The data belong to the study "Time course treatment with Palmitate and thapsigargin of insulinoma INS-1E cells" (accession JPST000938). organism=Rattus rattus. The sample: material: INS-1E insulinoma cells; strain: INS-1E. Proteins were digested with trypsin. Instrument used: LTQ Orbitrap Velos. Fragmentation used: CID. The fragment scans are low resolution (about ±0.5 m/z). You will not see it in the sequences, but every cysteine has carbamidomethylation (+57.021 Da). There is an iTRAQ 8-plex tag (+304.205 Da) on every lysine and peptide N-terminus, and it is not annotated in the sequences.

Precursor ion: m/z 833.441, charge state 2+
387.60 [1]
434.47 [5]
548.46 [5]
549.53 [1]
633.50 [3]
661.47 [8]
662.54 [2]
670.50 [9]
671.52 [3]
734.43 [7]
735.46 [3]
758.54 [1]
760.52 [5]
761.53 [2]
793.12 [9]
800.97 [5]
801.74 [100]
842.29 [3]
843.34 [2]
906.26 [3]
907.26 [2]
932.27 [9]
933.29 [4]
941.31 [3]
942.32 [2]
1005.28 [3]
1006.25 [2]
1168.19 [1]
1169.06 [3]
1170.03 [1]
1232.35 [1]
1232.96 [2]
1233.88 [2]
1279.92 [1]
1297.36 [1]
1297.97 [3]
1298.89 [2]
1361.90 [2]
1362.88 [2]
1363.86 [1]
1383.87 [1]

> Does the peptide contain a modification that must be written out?
Yes, list oxidation on M8.

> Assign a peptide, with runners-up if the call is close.
  ENIVGDAM(ox)EVLR (confident, 99%)

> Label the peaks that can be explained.
b6 = 932.27, b3 = 661.47, y6 = 734.43, b4 = 760.52, b2 = 548.46, b1 = 434.47, b6 13C = 933.29, a3 = 633.50, y6 13C = 735.46, b10-NH3 = 1361.90, b10-NH3 13C = 1362.88, b4 13C = 761.53, b3 13C = 662.54, b2 13C = 549.53

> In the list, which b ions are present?
b1, b2, b3, b4 and b6.

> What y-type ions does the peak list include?
y6.